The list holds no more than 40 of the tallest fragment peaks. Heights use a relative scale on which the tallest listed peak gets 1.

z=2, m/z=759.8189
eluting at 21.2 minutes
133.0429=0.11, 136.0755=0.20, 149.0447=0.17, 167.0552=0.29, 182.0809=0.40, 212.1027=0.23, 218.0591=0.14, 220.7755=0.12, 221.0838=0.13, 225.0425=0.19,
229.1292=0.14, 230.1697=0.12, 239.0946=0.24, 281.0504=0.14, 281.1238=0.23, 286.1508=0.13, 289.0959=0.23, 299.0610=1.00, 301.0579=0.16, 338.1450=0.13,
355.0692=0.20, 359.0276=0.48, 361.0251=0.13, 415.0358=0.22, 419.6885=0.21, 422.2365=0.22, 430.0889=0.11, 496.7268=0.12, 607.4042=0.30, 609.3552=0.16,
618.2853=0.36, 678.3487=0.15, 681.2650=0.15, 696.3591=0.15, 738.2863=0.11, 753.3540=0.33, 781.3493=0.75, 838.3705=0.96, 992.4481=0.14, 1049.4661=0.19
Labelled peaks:
ion	m/z
y1	182.0809
y7	681.2650
y8	738.2863
b5	618.2853
b6	781.3493
b7	838.3705
b9	992.4481
b10	1049.4661
a6	753.3540
int. GPG	212.1027
int. C[+57.0215]GA	289.0959
immonium C(cam)	133.0429
immonium Y	136.0755
tag ion	230.1697
Candidate peptides:
1. [+229.1629]-GGC[+57.0215]GGYGPGGC[+57.0215]GAY, probability 90%
PTMs: a TMT 6/10/11-plex tag on the N-terminus, carbamidomethylation on C3 and carbamidomethylation on C11
Elemental formula: C60[13C]4H92N17[15N]O21S2
Matched intensity: 43%
Neutral mass: 1517.623 Da

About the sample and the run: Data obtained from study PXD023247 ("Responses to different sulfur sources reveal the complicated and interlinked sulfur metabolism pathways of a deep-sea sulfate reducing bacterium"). Organism(s): Oceanidesulfovibrio marinus. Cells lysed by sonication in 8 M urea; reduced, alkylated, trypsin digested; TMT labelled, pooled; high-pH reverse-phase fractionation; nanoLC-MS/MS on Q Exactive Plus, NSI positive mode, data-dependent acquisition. Sample conditions: run type: fraction series; strain: CS1; material: cells. The digest was prepared with trypsin. Instrument = Q Exactive Plus; fragmentation = HCD.